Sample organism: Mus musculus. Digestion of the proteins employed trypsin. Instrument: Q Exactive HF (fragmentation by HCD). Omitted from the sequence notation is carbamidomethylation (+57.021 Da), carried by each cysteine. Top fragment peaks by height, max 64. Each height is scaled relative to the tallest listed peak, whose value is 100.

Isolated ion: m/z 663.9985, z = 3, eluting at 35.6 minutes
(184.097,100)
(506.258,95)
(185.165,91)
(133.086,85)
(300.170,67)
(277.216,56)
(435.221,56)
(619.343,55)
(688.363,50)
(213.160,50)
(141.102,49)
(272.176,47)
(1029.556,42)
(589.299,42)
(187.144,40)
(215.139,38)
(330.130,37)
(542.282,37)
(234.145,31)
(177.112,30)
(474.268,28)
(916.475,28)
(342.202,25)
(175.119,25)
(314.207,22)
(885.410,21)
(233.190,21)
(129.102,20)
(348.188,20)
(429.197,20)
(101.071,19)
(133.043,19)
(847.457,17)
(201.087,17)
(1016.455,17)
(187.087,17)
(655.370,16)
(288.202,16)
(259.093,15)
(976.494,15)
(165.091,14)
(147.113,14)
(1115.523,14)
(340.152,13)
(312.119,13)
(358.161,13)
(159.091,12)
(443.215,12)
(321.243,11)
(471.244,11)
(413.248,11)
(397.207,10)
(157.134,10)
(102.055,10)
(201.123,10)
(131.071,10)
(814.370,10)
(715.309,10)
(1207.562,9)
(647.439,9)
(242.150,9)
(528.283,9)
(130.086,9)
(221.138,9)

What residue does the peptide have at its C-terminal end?
It is lysine (K).

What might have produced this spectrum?
- LVEEAIQCAEK[+100.0160]IASNSK: secure, 99%

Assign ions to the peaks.
506.258 = y5+, 185.165 = a2+, 435.221 = y4+, 619.343 = y6+, 213.160 = b2+, 330.130 = internal EEA, 542.282 = b5+, 234.145 = y2+, 342.202 = b3+, 314.207 = a3+, 129.102 = y1-H2O+, 348.188 = y3+, 429.197 = internal AEK[+100.0160], 101.071 = immonium Q, 133.043 = immonium C(cam), 847.457 = y7+, 655.370 = b6+, 976.494 = y8+, 147.113 = y1+, 340.152 = internal VEE-H2O, 312.119 = internal EEA-H2O, 358.161 = internal VEE, 443.215 = internal EEAI, 471.244 = b4+, 102.055 = immonium E, 1207.562 = y10+, 130.086 = y1-NH3+

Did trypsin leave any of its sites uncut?
No missed sites.

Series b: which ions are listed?
b2, b3, b4, b5 and b6.